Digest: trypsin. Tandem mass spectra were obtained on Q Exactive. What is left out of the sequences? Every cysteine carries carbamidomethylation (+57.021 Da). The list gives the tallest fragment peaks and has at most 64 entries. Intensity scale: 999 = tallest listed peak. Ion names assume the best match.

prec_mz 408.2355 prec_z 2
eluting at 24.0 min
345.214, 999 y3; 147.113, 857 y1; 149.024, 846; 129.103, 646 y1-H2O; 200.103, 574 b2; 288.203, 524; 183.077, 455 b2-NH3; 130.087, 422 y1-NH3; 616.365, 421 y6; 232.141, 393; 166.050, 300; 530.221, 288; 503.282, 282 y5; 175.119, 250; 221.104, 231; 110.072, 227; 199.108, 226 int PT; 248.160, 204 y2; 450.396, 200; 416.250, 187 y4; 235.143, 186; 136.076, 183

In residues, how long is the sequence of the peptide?
The peptide has 8 residues.

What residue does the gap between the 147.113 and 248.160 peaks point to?
Between the peaks lies a gap of 101.047, matching threonine (T), for which the residue mass is 101.048.

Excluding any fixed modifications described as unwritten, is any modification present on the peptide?
Negative.

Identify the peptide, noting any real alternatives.
- AQLSAPTK 99%

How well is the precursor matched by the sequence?
By calculation the m/z is 408.2347, which means an error of +1.9 ppm.